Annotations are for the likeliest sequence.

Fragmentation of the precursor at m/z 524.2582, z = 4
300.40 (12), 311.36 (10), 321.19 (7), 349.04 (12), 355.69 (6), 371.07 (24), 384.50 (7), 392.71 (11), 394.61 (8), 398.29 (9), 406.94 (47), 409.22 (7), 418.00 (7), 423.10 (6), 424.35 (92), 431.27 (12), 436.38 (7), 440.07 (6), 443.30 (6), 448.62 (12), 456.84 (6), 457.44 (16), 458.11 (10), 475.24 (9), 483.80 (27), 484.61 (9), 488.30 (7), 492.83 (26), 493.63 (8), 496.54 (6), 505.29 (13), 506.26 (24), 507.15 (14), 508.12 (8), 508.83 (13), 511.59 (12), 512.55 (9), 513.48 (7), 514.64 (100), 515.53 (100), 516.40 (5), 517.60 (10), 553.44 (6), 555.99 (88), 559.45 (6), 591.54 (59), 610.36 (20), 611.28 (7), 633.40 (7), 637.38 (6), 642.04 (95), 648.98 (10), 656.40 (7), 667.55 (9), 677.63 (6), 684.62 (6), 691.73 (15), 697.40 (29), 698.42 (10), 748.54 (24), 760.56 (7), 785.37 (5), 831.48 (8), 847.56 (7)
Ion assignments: 300.40 b5++ | 371.07 y9+++ | 406.94 b7++ | 424.35 b12+++ | 457.44 b8++ | 483.80 b9-H2O++ | 492.83 b9++ | 555.99 y9++ | 591.54 y10++ or y15+++ | 642.04 y11++ | 691.73 y12++ | 748.54 y13++ or b14-H2O++
Interpretation: KGHYLNVTAPTSDEM[Oxidation]MKR
P(correct): 55%
Other candidates: KGHYLNVTAPTSDEMM[Oxidation]KR 45%
Same sequence; the site is what is uncertain.
Precursor neutral mass: 2093.004 Da

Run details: Species listed for the study: Bathymodiolus thermophilus and Bathymodiolus azoricus. The sample: material: gill tissue. Proteins were cut into peptides with trypsin. Expect fragment mass errors of up to 0.5 m/z.